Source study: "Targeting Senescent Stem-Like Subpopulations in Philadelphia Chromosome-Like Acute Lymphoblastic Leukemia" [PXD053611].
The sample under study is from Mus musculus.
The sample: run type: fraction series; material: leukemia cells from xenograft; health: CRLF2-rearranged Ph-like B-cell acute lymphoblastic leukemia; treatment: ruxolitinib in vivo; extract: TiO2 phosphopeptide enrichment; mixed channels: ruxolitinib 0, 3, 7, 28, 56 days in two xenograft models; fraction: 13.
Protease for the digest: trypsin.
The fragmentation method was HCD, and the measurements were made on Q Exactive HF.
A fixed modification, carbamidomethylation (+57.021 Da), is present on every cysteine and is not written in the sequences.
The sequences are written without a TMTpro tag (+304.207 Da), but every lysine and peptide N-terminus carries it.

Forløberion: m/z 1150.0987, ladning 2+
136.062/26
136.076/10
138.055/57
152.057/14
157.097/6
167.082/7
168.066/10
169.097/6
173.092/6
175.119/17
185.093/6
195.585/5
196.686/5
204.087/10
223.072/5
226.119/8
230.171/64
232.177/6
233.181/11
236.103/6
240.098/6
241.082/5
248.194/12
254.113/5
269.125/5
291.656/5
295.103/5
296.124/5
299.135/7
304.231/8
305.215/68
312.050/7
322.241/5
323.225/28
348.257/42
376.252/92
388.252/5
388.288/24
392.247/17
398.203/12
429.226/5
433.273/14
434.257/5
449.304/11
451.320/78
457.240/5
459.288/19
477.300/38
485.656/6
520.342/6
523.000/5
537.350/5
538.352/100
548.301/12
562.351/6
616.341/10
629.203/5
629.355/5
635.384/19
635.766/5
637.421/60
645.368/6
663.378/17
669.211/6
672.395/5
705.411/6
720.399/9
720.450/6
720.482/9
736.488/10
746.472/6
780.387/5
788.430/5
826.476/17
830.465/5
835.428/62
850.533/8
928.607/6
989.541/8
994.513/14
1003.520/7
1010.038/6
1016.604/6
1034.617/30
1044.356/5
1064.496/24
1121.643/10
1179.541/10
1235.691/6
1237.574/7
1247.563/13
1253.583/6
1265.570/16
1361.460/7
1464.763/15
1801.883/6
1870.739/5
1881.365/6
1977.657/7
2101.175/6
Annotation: y2 (538.352), b1 (376.252), y1 (451.320), intact tag (305.215), b5 (835.428), y3 (637.421), a1 (348.257), b2 (477.300), y7 (1034.617), b8 (1064.496), a3 (635.384), b2-H2O (459.288), b3 (663.378), b10 (1265.570), y12 (1464.763), b10-H2O (1247.563), internal PSNV (398.203), a2 (449.304), y8 (1121.643), y4 (736.488), b4 (720.399), y5 (850.533), internal NSP (299.135), internal SP-H2O (167.082), a10 (1237.574), y7-H2O (1016.604), y9 (1235.691), internal SP-CO (157.097), y2-H2O (520.342), b3-H2O (645.368), internal SP (185.093)
Leading candidate: ATWGDGGDNSPSNVVSK
Probability: 99%
Modifications: only the fixed ones
Intensity explained: 55%
Bond coverage: 13 of 16
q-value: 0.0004
Protein: Synaptosomal-associated protein 23 (Snap23, O09044)
Order not shown by the fragments: G6-D8, P11-S12